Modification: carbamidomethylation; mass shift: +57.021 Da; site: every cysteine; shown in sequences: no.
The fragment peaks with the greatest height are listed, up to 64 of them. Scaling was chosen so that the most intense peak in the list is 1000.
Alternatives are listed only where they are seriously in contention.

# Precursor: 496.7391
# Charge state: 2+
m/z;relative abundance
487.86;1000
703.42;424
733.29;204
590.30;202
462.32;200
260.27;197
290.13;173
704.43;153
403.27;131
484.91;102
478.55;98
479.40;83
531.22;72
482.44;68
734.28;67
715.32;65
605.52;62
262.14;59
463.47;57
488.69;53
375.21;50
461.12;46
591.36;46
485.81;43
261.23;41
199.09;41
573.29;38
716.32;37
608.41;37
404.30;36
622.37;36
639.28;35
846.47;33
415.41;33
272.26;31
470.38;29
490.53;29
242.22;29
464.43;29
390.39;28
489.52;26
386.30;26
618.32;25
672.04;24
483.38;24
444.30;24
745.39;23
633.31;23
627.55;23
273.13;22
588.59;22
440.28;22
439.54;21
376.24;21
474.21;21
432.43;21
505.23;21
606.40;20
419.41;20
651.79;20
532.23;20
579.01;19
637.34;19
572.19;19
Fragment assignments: y_2 = 260.27, y_4 = 462.32, y_5 = 590.30, y_6 = 703.42, b_2 = 290.13, b_3 = 403.27, b_4 = 531.22, b_5 = 618.32, b_6 = 733.29, b_7 = 846.47, y_2-H2O = 242.22, y_4-H2O = 444.30, y_5-NH3 = 573.29, b_6-H2O = 715.32, a_2 = 262.14, prec-H2O++ = 487.86, b_3 isotope = 404.30, y_4 isotope = 463.47, b_4 isotope = 532.23, y_5 isotope = 591.36, y_6 isotope = 704.43, b_6 isotope = 734.28
ID: CELQSDLK (confidence 99%)
PTMs: only the fixed ones | Elemental formula: C40H69N11O16S | Monoisotopic mass: 991.4644 Da | Error: -0.8 ppm | Intensity explained: 69% | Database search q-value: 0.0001 | Precursor neutral mass: 991.464 Da | Order taken from the database: C1-E2

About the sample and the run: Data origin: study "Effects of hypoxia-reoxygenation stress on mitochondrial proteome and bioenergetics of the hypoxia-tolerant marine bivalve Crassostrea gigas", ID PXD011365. The biological source of the sample is Magallana gigas. The protease here was trypsin. Expect fragment mass errors of up to 0.5 m/z.